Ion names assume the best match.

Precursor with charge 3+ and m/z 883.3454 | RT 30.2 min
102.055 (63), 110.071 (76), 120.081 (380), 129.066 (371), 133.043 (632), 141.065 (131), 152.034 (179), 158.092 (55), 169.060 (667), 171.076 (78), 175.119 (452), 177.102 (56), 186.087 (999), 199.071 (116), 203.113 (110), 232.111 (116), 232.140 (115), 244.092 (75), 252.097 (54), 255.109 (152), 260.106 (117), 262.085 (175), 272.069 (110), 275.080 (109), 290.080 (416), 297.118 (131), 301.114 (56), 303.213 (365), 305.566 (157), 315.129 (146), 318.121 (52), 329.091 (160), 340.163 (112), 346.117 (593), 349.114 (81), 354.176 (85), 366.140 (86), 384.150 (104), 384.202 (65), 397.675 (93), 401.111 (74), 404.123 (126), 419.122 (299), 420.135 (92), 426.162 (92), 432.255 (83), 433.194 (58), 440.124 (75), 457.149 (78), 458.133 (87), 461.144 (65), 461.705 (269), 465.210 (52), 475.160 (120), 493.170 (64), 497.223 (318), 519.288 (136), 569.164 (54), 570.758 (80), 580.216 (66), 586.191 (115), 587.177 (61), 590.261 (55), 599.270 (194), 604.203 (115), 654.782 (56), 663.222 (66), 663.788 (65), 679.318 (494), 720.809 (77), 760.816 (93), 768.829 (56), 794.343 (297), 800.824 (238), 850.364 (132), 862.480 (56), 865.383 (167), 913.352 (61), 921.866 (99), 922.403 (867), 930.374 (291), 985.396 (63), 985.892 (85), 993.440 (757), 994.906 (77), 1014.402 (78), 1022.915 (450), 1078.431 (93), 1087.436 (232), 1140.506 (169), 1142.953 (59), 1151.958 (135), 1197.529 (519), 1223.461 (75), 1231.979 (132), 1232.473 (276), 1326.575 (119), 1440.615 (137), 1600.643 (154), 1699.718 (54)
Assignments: y1 +R = 175.119, y2 +K = 303.213, y3 +E = 432.255, y4 +S = 519.288, y5 +C[Carbamidomethyl] = 679.318, y5^2 = 340.163, y6 +D = 794.343, y6^2 = 397.675, y7 +A = 865.383, y7^2 = 433.194, y8 +G = 922.403, y8^2 = 461.705, y9 +A = 993.440, y9^2 = 497.223, y10 +F = 1140.506, y10^2 = 570.758, y11 +G = 1197.529, y11^2 = 599.270, y12 +E = 1326.575, y12^2 = 663.788, y13 +N = 1440.615, y13^2 = 720.809, y14 +C[Carbamidomethyl] = 1600.643, y14^2 = 800.824, y15 +V = 1699.718, y15^2 = 850.364, y16^2 +C[Carbamidomethyl] = 930.374, y18^2 +GQ = 1022.915, y19^2 +E = 1087.436, y20^2 +E = 1151.958, y21^2 +C[Carbamidomethyl] = 1231.979, b2 +GQ = 186.087, b3 +C[Carbamidomethyl] = 346.117, b4 +E = 475.160, b5 +E = 604.203, y11-H2O^2 = 590.261, y12-H2O^2 = 654.782, y16-NH3^2 = 921.866, y17-H2O^2 = 985.396, y17-NH3^2 = 985.892, y18-NH3^2 = 1014.402, y19-H2O^2 = 1078.431, y20-H2O^2 = 1142.953, y21-NH3^2 = 1223.461, b2-NH3 = 169.060, b3-NH3 = 329.091, b4-H2O = 457.149, b4-NH3 = 458.133, b5-H2O = 586.191, b5-NH3 = 587.177, a2 = 158.092, a3 = 318.121, internal AG = 129.066, internal C[Carbamidomethyl]V-CO = 232.111, internal NE = 244.092, internal C[Carbamidomethyl]V = 260.106, internal C[Carbamidomethyl]E-CO = 262.085, internal C[Carbamidomethyl]E-H2O = 272.069, internal C[Carbamidomethyl]N = 275.080, internal C[Carbamidomethyl]E = 290.080, internal EGQ-H2O = 297.118, internal NEG = 301.114, internal EGQ = 315.129, internal C[Carbamidomethyl]EE-H2O = 401.111, internal C[Carbamidomethyl]NE = 404.123, internal C[Carbamidomethyl]EE = 419.122, internal C[Carbamidomethyl]VC[Carbamidomethyl] = 420.135, internal C[Carbamidomethyl]NEG = 461.144, imm(E) = 102.055, imm(F) = 120.081, imm(C(cam)) = 133.043, y21^2 iso1 = 1232.473
Best candidate: GQC[Carbamidomethyl]EEGQC[Carbamidomethyl]VC[Carbamidomethyl]NEGFAGADC[Carbamidomethyl]SEKR
Chance of being right: 99%
Modifications: carbamidomethylation on C3, carbamidomethylation on C8, carbamidomethylation on C10 and carbamidomethylation on C19
Intensity explained: 86%
Protein: Tenascin (Tnc, Q80YX1)
Location: 354-376

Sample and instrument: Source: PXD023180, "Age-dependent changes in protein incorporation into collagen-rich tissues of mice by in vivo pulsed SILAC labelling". Species: Mus musculus. Conditions of this sample: treatment: pulsed SILAC heavy lysine diet. Enzymatic digestion was performed using trypsin. For these spectra the fragmentation method was HCD.